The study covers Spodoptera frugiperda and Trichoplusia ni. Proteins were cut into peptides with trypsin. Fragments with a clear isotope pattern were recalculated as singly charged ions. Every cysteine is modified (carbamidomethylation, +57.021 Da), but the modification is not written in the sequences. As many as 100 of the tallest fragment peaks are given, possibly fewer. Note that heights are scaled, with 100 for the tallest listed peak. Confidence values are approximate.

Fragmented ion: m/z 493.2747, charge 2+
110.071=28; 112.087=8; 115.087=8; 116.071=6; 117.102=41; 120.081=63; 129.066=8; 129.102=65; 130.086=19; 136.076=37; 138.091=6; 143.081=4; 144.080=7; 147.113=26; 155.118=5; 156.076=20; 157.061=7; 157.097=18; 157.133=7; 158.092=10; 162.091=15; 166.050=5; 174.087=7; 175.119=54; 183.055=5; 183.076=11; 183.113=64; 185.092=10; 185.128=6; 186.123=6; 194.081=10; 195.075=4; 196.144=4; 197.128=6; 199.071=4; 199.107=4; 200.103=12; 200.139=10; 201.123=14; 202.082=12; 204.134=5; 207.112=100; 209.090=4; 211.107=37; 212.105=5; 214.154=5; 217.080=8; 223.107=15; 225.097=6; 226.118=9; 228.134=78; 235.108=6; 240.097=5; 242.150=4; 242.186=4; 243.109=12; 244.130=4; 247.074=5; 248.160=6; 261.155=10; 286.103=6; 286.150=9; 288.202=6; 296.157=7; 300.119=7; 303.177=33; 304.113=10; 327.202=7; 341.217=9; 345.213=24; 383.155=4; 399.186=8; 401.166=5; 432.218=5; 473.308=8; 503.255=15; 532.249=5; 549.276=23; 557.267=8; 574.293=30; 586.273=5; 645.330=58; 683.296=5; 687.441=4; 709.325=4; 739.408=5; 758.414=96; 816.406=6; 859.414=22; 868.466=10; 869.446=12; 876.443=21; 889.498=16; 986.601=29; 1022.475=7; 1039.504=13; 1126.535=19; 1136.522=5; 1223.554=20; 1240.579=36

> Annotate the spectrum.
175.119 → y1 +R
303.177 → y2 +Q
432.218 → y3 +E
503.255 → y4 +A
574.293 → y5 +A
645.330 → y6 +A
758.414 → y7 +L
228.134 → b2 +VQ
341.217 → b3 +L
158.092 → y1-NH3
286.150 → y2-NH3
557.267 → y5-NH3
868.466 → y8-H2O
869.446 → y8-NH3
211.107 → b2-NH3
200.139 → a2
327.202 → internal-LAAA
112.087 → immonium R-NH3

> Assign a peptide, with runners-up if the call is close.
VQLAAAEQR
Probability correct: 99%

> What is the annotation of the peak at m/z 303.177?
m/z 303.177 = y2; the last 2 residues (QR), charge 1+.

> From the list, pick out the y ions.
y1, y2, y3, y4, y5, y6 and y7.